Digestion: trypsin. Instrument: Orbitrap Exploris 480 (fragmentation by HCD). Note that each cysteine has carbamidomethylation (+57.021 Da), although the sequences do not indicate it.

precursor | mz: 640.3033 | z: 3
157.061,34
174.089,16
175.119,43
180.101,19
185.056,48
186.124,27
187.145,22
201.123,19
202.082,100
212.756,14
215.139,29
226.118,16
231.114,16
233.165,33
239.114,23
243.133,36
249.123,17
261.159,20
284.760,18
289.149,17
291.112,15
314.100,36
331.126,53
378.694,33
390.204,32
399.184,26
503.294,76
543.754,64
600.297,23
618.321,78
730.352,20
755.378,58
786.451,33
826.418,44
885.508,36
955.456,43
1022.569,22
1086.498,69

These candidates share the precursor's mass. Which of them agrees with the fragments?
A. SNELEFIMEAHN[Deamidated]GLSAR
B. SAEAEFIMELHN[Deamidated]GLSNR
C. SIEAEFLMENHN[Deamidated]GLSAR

Option A. Totals of matched b and y ions: 11 for A, 1 for B and 5 for C.

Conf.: 0.99
What each peak is: a2 174.089; y1 175.119; b2-NH3 185.056; internal LS 201.123; b2 202.082; internal EL-CO 215.139; internal FI-CO 233.165; internal EL 243.133; internal FI 261.159; b3-NH3 314.100; b3 331.126; internal LEF 390.204; y5 503.294; y10++ 543.754; y11++ 600.297; y6 618.321; y7 755.378; y8 826.418; y9 955.456; y10 1086.498